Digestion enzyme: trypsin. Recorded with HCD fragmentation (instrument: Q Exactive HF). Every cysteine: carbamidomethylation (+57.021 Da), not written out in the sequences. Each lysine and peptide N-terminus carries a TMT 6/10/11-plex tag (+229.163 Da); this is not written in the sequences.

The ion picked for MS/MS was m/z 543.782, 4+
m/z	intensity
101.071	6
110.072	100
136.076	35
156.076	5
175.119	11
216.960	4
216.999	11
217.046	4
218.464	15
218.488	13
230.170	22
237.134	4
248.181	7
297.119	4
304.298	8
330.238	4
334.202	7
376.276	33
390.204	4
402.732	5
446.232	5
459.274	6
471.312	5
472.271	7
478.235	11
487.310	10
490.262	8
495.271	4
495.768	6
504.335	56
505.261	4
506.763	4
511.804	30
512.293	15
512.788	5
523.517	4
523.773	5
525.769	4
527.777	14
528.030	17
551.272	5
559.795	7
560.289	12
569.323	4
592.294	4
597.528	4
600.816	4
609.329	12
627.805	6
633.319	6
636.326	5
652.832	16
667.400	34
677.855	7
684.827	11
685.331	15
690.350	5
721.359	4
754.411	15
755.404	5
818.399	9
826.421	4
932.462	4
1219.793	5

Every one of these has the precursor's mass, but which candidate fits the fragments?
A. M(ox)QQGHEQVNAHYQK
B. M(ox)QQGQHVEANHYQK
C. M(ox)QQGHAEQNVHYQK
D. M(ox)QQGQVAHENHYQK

B; M(ox)QQGQHVEANHYQK.

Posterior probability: 99%
Peak assignments: immonium Q at 101.071, immonium H at 110.072, immonium Y at 136.076, tag ion at 230.170, internal HV at 237.134, y3²⁺ at 334.202, y1 at 376.276, y4²⁺ at 402.732, b6²⁺ at 478.235, y2-NH3 at 487.310, y6²⁺ at 495.271, y2 at 504.335, b2 at 505.261, b7²⁺ at 527.777, y7-NH3²⁺ at 551.272, y7²⁺ at 559.795, b3-CH4SO at 569.323, b8²⁺ at 592.294, y8-NH3²⁺ at 600.816, y8²⁺ at 609.329, b9²⁺ at 627.805, b3 at 633.319, y3 at 667.400, y9²⁺ at 677.855, b10²⁺ at 684.827, b10²⁺ iso1 at 685.331, b4 at 690.350, b5 at 818.399